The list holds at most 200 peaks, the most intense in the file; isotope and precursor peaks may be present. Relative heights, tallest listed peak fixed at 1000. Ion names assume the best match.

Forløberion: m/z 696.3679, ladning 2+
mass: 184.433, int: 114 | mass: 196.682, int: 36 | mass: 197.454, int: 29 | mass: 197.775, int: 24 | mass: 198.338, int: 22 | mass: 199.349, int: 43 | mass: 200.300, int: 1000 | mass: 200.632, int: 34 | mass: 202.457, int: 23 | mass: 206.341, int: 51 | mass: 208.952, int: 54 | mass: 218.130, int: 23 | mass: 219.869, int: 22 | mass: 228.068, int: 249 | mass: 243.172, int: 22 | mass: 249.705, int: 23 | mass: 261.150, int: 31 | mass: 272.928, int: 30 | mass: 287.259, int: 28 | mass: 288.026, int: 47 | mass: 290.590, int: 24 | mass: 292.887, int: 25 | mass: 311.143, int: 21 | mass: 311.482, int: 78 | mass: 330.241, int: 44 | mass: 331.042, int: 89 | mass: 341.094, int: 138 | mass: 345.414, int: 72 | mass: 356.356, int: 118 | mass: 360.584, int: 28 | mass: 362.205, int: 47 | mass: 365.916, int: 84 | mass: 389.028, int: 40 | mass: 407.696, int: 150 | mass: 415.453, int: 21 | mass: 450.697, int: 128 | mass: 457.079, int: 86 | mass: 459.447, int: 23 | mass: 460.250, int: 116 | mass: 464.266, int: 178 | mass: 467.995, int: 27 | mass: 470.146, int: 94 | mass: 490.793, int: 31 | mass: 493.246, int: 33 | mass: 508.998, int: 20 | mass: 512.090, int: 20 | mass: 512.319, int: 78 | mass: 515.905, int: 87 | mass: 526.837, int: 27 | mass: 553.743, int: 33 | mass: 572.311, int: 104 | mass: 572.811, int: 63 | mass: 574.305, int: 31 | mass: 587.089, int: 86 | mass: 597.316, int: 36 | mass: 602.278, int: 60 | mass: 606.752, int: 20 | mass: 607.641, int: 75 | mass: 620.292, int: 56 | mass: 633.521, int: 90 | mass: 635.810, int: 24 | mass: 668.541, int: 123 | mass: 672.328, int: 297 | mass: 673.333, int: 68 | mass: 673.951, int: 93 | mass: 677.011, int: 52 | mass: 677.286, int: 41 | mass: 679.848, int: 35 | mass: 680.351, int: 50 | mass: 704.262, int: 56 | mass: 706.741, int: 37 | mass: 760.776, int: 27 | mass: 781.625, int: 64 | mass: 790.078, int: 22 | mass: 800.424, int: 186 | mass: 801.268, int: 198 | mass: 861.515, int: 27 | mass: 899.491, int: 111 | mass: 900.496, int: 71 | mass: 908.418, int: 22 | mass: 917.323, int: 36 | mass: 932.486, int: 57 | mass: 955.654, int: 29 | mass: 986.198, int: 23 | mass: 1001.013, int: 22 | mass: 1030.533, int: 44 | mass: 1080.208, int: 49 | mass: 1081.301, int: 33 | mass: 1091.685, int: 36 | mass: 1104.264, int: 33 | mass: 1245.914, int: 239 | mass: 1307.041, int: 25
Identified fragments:
- b3, 362.205
- y4, 460.250
- b4, 493.246
- y10^2, 572.311
- y10^2 13C, 572.811
- b5-H2O, 574.305
- y6, 672.328
- y6 13C, 673.333
- y7, 800.424
- y8, 899.491
- y8 13C, 900.496
- b8, 932.486
- y9, 1030.533
Best hit: TFIMVKPDGVQ(deam)R, 95%
PTMs: deamidation on Q11
Error: -4.8 ppm
Explained intensity: 18%
Bond coverage: 6 of 11
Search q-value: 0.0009
Precursor neutral mass: 1390.721 Da
Residues whose order the peaks leave open: T1-F2, P7-D8, G9-R12

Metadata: Taxon: Bombyx mori. Proteogenomic reannotation of the silkworm genome using about 9.8 million mass spectra pooled from earlier proteomics analyses of many silkworm tissues (silk glands, gonads, head, brain, endocrine glands, hemolymph, fat body, embryo) of domestic silkworm and posterior silk gland of wild silkworm. Spectra were searched to find new genes, splice variants and corrected gene models. Proteolytic enzyme: trypsin. The mass spectrometer was LTQ Orbitrap.